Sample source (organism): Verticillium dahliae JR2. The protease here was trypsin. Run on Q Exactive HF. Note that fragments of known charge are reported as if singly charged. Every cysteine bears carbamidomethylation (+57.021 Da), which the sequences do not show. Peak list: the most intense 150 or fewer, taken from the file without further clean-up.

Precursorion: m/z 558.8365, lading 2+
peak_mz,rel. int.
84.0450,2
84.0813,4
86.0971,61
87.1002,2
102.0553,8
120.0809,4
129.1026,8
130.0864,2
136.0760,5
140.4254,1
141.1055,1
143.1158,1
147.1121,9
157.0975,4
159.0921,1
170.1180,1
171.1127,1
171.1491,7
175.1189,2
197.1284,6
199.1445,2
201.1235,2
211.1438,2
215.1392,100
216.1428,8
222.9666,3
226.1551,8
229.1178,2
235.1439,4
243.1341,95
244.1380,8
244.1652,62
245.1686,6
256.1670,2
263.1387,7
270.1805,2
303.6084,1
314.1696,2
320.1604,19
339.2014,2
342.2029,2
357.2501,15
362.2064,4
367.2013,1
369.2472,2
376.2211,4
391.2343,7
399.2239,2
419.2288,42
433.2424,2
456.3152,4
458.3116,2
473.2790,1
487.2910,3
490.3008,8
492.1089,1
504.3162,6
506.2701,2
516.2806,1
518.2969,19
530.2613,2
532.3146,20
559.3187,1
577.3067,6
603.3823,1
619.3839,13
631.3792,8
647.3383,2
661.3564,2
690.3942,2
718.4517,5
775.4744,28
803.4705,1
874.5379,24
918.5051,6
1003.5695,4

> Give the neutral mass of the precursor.
1115.658 Da. Working: subtract the proton mass 1.00728 from the m/z, then multiply by 2.

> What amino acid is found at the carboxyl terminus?
The residue is lysine (K).

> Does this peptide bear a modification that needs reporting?
No, none to report.

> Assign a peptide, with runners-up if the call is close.
LEVGVYVIPK
Confidence: very high, 99%

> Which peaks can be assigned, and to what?
147.1121 = y1 +K, 244.1652 = y2 +P, 357.2501 = y3 +I, 456.3152 = y4 +V, 619.3839 = y5 +Y, 718.4517 = y6 +V, 775.4744 = y7 +G, 874.5379 = y8 +V, 1003.5695 = y9 +E, 243.1341 = b2 +LE, 342.2029 = b3 +V, 399.2239 = b4 +G, 661.3564 = b6 +VY, 129.1026 = y1-H2O, 130.0864 = y1-NH3, 226.1551 = y2-H2O, 215.1392 = a2, 157.0975 = internal-VG, 201.1235 = internal-EV-CO, 211.1438 = internal-IP, 229.1178 = internal-EV, 235.1439 = internal-VY-CO, 256.1670 = internal-VGV, 263.1387 = internal-VY, 320.1604 = internal-GVY, 362.2064 = internal-VYV, 376.2211 = internal-YVI, 419.2288 = internal-VGVY, 473.2790 = internal-YVIP, 84.0450 = immonium E-H2O, 84.0813 = immonium K-NH3, 86.0971 = immonium L/I, 102.0553 = immonium E, 136.0760 = immonium Y, 87.1002 = immonium L/I M+1, 216.1428 = a2 M+1, 244.1380 = b2 M+1, 245.1686 = y2 M+1